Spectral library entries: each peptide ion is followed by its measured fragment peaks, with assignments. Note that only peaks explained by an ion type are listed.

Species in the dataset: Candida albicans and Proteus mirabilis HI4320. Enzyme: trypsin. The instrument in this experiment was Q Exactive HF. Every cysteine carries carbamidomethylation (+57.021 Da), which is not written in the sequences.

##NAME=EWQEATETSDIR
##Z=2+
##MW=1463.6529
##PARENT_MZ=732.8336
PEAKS
155.08 / 5 "internal AT-H2O",
158.09 / 4 "y1-NH3",
159.09 / 56 "imm. W",
173.09 / 6 "internal AT",
175.12 / 29 "y1",
201.09 / 13 "internal EA",
201.12 / 6 "internal DI-CO",
213.09 / 4 "internal TE-H2O",
229.12 / 3 "internal DI",
230.11 / 3 "internal QE-CO",
231.10 / 2 "internal TE",
240.10 / 6 "internal QE-H2O",
258.11 / 19 "internal QE",
271.17 / 5 "y2-NH3",
288.13 / 24 "a2",
288.20 / 100 "y2",
298.12 / 39 "b2-H2O",
311.13 / 4 "internal QEA-H2O",
315.14 / 6 "internal WQ",
316.13 / 26 "b2",
329.14 / 4 "internal QEA",
426.18 / 16 "b3-H2O",
427.16 / 5 "b3-NH3",
490.26 / 6 "y4",
591.31 / 17 "y5",
702.34 / 4 "y6-H2O",
720.35 / 14 "y6",
804.37 / 2 "y7-NH3",
821.40 / 30 "y7",
892.44 / 33 "y8",
1021.48 / 23 "y9",
1132.51 / 7 "y10-NH3",
1149.54 / 10 "y10"
Certainty: very high

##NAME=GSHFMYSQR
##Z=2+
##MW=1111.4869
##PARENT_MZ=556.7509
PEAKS
120.08 / 27 "imm. F",
136.08 / 21 "imm. Y",
158.09 / 22 "y1-NH3",
175.12 / 64 "y1",
216.10 / 34 "internal SQ",
225.10 / 14 "internal SH",
251.12 / 10 "internal FM-CO",
254.12 / 6 "a3",
257.14 / 30 "internal HF-CO",
264.11 / 35 "b3-H2O",
279.12 / 15 "internal FM",
282.12 / 56 "b3",
285.13 / 21 "internal HF",
286.15 / 13 "y2-NH3",
373.18 / 19 "y3-NH3",
390.21 / 17 "y3",
401.19 / 8 "a4",
429.19 / 14 "b4",
553.27 / 41 "y4",
684.31 / 100 "y5",
831.38 / 100 "y6",
968.45 / 6 "y7"
Certainty: very high